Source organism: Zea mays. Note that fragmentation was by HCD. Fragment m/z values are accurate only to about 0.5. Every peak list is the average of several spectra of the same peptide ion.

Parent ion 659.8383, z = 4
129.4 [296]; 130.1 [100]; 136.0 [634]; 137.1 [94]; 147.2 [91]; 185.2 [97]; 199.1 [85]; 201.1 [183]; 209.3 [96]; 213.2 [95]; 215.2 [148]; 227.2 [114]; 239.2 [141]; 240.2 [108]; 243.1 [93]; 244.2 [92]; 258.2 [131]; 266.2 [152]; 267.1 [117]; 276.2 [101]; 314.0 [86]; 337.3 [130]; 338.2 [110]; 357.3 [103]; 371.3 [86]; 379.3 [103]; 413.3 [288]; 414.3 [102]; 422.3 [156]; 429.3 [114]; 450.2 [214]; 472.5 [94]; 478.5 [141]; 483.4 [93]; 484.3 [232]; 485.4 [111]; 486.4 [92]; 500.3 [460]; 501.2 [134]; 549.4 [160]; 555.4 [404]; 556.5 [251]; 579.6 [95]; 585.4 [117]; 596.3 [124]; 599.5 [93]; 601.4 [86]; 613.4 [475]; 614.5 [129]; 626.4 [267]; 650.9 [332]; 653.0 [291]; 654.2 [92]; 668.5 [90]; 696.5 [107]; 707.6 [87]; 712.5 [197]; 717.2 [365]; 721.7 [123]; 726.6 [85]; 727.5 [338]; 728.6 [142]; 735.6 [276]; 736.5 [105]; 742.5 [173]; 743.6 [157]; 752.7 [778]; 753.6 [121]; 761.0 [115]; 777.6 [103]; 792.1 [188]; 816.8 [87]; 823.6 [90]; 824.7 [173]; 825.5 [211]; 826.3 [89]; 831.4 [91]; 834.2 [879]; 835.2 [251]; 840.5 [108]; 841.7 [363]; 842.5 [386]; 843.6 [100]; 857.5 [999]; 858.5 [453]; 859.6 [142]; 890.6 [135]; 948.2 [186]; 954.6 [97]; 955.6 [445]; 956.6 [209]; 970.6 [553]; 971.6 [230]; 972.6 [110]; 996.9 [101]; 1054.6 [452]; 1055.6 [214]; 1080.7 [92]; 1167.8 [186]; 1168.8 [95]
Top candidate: KQNELEDIYAGAHIVIDTAAAHEK
Reliability: firm
Modified residues: none
Elemental formula: C115H182N32O39
Monoisotopic mass: 2635.3242 Da
Matched intensity: 64%
Order taken from the database: K1-Q2, G11-A12
What each peak is: 147.2: y1, 276.2: y2, 413.3: y3, 484.3: y4, 555.4: y5, 626.4: y6, 727.5: y7, 842.5: y8, 1054.6: y10, 1167.8: y11, 653.0: y12++, 717.2: y14++, 752.7: y15++, 834.2: y16++, 890.6: y17++, 948.2: y18++, 129.4: b2++, 371.3: b3, 500.3: b4, 613.4: b5, 742.5: b6, 857.5: b7, 429.3: b7++, 970.6: b8, 735.6: b13++, 792.1: b14++, 841.7: b15++, 258.2: y2-H2O, 596.3: b5-NH3, 840.5: b7-NH3, 585.4: a5, 478.5: y9++ or y14+++, 955.6: y9 or b17++, 136.0: imm(Y), 414.3: y3 isotope, 501.2: b4 isotope, 614.5: b5 isotope, 728.6: y7 isotope, 843.6: y8 isotope, 858.5: b7 isotope, 971.6: b8 isotope, 1055.6: y10 isotope, 1168.8: y11 isotope